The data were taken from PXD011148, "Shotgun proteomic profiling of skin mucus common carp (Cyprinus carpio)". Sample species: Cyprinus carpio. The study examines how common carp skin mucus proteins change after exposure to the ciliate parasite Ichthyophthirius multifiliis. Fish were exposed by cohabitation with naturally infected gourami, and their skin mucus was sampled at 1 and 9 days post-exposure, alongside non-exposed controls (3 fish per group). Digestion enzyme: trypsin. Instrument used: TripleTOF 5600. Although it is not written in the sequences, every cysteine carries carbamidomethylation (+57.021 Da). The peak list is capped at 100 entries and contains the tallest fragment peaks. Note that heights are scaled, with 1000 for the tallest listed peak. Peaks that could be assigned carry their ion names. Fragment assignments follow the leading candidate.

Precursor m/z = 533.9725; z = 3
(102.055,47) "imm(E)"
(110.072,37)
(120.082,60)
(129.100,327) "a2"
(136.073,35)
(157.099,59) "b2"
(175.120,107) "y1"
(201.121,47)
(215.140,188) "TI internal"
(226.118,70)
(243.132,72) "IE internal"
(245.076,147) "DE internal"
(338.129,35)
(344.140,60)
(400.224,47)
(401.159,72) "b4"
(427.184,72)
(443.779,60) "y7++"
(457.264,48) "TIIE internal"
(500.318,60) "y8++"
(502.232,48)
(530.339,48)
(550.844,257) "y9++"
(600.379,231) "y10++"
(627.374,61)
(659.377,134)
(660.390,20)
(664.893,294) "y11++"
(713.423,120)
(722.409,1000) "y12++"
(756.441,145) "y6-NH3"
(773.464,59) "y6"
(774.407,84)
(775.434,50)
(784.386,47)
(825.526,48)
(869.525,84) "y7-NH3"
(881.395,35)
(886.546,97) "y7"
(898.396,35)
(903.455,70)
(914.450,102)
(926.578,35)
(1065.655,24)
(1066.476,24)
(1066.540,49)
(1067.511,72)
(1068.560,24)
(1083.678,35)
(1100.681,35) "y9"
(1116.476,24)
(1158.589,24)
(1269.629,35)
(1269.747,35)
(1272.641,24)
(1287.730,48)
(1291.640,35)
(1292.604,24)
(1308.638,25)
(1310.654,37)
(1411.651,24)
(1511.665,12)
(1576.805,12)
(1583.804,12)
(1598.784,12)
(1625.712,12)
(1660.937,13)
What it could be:
1. GVDEVTIIETLVRR - high, 99%
Chemical formula: C69H122N20O23
Precursor mass error: -2.2 ppm
Observed mass: 1598.896 Da